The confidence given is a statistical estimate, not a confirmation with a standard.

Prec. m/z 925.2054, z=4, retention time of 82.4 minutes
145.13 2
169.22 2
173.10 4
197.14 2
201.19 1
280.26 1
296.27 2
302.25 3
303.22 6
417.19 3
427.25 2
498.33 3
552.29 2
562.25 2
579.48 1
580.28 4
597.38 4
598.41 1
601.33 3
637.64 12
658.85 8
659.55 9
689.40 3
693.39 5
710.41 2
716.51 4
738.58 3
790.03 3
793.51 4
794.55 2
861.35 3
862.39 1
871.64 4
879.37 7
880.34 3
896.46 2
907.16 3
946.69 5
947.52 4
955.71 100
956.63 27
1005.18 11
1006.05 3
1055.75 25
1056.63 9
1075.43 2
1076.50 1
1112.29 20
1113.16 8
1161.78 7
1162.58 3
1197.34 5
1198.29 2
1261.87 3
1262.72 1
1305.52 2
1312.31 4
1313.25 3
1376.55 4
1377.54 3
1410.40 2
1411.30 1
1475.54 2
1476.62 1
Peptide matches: {"TAEDYLGEPVTEAVITVPAYFN[Deamidated]DAQRQATKDAGR": "fairly high, 90%"}
Modifications: deamidation on N22
Explained intensity: 68%
Bond coverage: 21 of 33
Neutral mass: 3696.792 Da
Order taken from the database: T1-A2, G7-E8, P9-V10, A24-D31, A32-R34
Identified fragments: 145.13 a2, 173.10 b2, 302.25 b3, 303.22 y3, 417.19 b4, 580.28 b5, 601.33 y11²⁺, 637.64 y17³⁺, 658.85 y12²⁺, 693.39 b6, 716.51 y13²⁺, 790.03 y14²⁺, 861.35 b8-H2O, 862.39 b8-H2O+i, 871.64 y15²⁺, 879.37 b8, 880.34 b8+i, 907.16 y16²⁺, 955.71 y17²⁺, 1005.18 y18²⁺, 1055.75 y19²⁺, 1075.43 b10, 1076.50 b10+i, 1112.29 y20²⁺, 1161.78 y21²⁺, 1197.34 y22²⁺, 1261.87 y23²⁺, 1312.31 y24²⁺, 1376.55 b13, 1377.54 b13+i

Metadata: The proteins had been digested by trypsin. Peptides were fragmented with HCD and the spectra were recorded on Orbitrap Fusion. Expect fragment mass errors of up to 0.5 m/z.